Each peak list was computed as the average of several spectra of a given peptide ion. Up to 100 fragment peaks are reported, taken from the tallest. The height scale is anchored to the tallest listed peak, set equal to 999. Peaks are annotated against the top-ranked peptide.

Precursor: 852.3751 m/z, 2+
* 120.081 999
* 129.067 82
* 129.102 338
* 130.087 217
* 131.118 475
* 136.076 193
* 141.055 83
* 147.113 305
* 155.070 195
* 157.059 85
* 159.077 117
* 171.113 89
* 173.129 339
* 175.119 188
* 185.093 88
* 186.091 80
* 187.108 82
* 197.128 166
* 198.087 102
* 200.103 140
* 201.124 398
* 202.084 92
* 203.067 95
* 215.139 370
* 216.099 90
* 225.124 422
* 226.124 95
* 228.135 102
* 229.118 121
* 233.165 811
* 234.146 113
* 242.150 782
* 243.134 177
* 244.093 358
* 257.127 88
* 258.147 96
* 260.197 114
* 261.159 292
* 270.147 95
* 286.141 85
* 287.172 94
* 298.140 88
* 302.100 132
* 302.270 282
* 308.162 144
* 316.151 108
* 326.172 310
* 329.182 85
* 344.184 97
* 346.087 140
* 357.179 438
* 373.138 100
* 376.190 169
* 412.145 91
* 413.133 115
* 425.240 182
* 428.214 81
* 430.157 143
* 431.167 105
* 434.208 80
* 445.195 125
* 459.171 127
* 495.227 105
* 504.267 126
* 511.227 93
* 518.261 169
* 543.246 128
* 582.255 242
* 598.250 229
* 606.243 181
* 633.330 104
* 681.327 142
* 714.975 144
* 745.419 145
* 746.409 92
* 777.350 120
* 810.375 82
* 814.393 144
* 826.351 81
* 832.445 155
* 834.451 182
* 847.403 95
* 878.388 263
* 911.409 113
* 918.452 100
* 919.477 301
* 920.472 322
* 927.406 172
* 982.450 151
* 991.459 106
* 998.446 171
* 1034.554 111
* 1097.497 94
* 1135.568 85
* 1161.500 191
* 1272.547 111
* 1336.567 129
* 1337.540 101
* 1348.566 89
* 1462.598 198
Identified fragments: y1 +K 147.113 | y2 +S 234.146 | y4 +N[Oxidation]M 495.227 | y5 +S 582.255 | y6 +V 681.327 | y7 +E[Oxidation] 826.351 | y8 +T 927.406 | y9 +A 998.446 | y10 +Y 1161.500 | y13 +DAD 1462.598 | b2 +IQ 242.150 | b3 +D 357.179 | b4 +A 428.214 | b5 +D 543.246 | b7 +YA 777.350 | b8 +T 878.388 | y1-H2O 129.102 | y1-NH3 130.087 | b2-NH3 225.124 | a3 329.182 | internal-DAD 302.100 | internal-QDAD 430.157 | immonium Y 136.076 | b2-NH3+i 226.124
Suggested sequence: IQDADYATE[Oxidation]VSN[Oxidation]MSK
Assignment confidence: high
Backbone bonds with an ion: 12 of 14 | From protein: Flagellin (fliC, P04949) | Position in protein: 456-470 | Taxon: Escherichia coli | Stretches of unproven order: I1-Q2, N12-M13

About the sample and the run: organism=Escherichia coli. The spectra were recorded with HCD fragmentation.